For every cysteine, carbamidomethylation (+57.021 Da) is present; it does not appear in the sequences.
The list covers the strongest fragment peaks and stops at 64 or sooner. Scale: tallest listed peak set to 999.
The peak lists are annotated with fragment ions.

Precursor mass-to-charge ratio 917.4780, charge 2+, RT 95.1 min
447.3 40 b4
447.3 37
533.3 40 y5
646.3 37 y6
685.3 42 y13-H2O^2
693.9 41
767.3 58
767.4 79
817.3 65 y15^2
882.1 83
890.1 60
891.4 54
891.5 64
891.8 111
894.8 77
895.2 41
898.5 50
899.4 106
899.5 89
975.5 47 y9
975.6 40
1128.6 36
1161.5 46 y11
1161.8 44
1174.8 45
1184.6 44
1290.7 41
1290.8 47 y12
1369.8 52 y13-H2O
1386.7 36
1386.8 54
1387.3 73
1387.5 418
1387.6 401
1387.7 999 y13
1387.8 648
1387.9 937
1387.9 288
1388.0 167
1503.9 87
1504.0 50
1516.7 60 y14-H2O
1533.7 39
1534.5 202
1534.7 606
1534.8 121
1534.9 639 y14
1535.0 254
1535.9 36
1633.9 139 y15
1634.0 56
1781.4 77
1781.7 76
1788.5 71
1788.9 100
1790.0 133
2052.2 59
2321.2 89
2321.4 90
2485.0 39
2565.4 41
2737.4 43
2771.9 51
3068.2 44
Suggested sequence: SIVFPEGESEIIQ[+0.9840]SVAK
Est. probability: 90%
Formula: C82H132N18O29; Monoisotopic mass: 1832.9408 Da; Error: +0.4 ppm; Matched intensity: 25%; Backbone bonds with an ion: 8 of 16; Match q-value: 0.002; Source protein: Phosphate acetyltransferase (pta, A0AAE2EHK1); Measured neutral mass: 1832.941 Da; Order taken from the database: S1-I2, G7-E8, S9-I11, Q13-K17

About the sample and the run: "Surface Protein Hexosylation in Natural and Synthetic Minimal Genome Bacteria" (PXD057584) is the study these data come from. The study covers Mycoplasmoides genitalium G37 and Mycoplasma mycoides subsp. capri str. GM12. The study tests whether the surface protein hexosylation system, which uses hexoses cleaved from exogenous oligosaccharides, is conserved in minimal-genome mycoplasmas, including the synthetic minimal bacterium JCVI-Syn3A. Membrane-enriched proteins were digested and analysed by LC-MS/MS to find hexosylated peptides and sites. Recorded for this sample: strain: JCVI-Syn3A; material: membrane-enriched cell fraction; genotype: synthetic minimal genome; medium: SP4 medium with 3 mg/mL maltose; time: stationary phase; extract: trypsin/Lys-C digest, C18 cleanup. Enzyme used for proteolysis: trypsin. The instrument was LTQ Orbitrap Velos Pro. MS2 resolution: low (0.5 m/z tolerance).